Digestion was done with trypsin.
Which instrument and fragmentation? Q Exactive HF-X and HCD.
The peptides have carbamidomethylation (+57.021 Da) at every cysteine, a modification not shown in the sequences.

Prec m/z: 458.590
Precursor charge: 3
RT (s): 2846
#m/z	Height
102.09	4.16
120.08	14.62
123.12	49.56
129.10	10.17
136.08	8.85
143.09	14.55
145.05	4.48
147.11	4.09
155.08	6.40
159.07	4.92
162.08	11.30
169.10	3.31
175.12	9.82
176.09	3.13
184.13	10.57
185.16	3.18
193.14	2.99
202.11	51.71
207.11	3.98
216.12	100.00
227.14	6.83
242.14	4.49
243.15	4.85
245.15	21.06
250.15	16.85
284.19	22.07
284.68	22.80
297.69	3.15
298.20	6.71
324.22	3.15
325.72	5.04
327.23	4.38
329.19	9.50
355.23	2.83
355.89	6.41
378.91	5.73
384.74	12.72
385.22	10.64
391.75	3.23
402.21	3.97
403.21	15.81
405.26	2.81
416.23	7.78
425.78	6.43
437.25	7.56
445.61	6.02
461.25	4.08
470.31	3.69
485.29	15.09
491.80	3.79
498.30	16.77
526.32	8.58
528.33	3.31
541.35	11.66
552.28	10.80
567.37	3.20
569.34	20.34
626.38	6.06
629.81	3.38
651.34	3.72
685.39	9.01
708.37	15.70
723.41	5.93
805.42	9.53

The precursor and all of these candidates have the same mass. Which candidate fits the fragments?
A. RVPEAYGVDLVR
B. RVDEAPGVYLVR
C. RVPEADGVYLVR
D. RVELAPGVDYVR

RVELAPGVDYVR, choice D.

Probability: 99%
Annotated peaks: 120.08: b2-NH3++, 136.08: Y immonium, 175.12: y1, 385.22: b3, 403.21: y7++, 437.25: y3, 470.31: a4, 498.30: b4, 541.35: a5, 552.28: y4, 569.34: b5, 651.34: y5, 708.37: y6, 723.41: b7, 805.42: y7